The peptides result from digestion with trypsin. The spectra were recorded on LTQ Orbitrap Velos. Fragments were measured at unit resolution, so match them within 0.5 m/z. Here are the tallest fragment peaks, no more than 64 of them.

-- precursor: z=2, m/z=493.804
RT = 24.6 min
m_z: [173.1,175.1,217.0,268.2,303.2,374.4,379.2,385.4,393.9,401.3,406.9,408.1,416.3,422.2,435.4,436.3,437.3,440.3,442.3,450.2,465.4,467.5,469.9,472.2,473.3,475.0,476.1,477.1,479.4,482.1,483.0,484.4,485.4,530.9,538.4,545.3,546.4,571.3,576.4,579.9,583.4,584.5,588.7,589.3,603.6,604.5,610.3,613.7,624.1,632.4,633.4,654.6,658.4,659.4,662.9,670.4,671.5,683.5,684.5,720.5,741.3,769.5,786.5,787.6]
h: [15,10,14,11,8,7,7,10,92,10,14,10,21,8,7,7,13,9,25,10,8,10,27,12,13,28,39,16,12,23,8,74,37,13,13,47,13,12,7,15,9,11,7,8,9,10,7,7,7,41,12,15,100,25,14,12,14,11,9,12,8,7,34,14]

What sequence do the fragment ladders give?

The precursor is at m/z 493.804, its charge is 2+, and its neutral mass is 985.593 Da.

The y-ion series, read from the C-terminus, with a start of 19.018 (water plus a proton):
y1 175.1: +156.1 = R
y2 303.2: +128.1 = K/Q
y3 416.3: +113.1 = L/I
y4 545.3: +129.0 = E
y5 658.4: +113.1 = L/I
y6 786.5: +128.1 = K/Q
From the last y ion to the intact peptide (MH+): 200.1 = possibly A + E, or L/I + S, or T + V

b series read N-terminus first; origin at a proton (1.007):
b? 442.3: +441.3 = a stretch of undetermined residues
b? 571.3: +129.0 = E
From: last b ion; to: whole peptide (MH+ - H2O); difference: 397.3 = a stretch of undetermined residues

From these steps alone: <gap 200.1>(K/Q)LEL(K/Q)R. L = Leu or Ile.

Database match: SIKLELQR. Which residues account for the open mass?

200.1 Da is SI, whose residues add up to 200.116.
Total: 985.592 Da calculated, 985.593 Da from the precursor.

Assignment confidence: 99%
What each peak is: y5 (658.4), y6++ (393.9), p-H2O++ (484.4), y4 (545.3), y6 (786.5), y5 13C (659.4), b4 (442.3), y3 (416.3), a2 (173.1), y6 13C (787.6), y4 13C (546.4), b5 (571.3), y7++ (450.2), y1 (175.1), y2 (303.2), y6-NH3 (769.5)